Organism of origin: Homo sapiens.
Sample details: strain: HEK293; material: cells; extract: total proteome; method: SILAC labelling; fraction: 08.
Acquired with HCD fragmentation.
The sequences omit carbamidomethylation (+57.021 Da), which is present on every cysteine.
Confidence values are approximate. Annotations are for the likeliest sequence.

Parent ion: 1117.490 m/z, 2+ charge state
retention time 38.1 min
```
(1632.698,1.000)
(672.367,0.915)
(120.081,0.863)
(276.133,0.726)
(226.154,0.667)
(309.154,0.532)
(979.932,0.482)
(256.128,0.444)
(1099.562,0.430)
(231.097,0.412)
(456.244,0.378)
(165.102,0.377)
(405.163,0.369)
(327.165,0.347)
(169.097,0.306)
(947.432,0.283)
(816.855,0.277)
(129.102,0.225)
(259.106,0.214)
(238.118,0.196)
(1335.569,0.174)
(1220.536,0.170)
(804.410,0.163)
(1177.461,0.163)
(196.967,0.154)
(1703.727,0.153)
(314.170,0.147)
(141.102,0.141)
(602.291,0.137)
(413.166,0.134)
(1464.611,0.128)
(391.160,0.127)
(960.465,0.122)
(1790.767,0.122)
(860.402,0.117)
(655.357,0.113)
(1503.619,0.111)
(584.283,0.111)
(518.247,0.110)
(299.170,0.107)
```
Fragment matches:
| m/z | ion |
|---|---|
| 231.097 | y2 |
| 456.244 | y4 |
| 860.402 | y8 |
| 947.432 | y9 |
| 1220.536 | y11 |
| 1335.569 | y12 |
| 1464.611 | y13 |
| 1632.698 | y15 |
| 816.855 | y15++ |
| 1703.727 | y16 |
| 1790.767 | y17 |
| 979.932 | y19++ |
| 276.133 | b2 |
| 602.291 | b6 |
| 259.106 | b2-NH3 |
| 584.283 | b6-H2O |
| 141.102 | internal PA-CO |
| 169.097 | internal PA |
| 226.154 | internal PK |
| 238.118 | internal PAS-H2O |
| 256.128 | internal PAS |
| 327.165 | internal PASA |
| 405.163 | internal SSTE |
| 413.166 | internal PAED |
| 120.081 | immonium F |
Best hit: FQPASAPAEDCISSSTEPKPD (highly likely, 90%)
Bonds covered: 11 of 20
Organism: Homo sapiens
Neutral mass: 2232.965 Da
Residues the ladder does not order: F1-Q2, P3-A4, P7-A8, C11-I12, S14-E17, P18-K19, P20-D21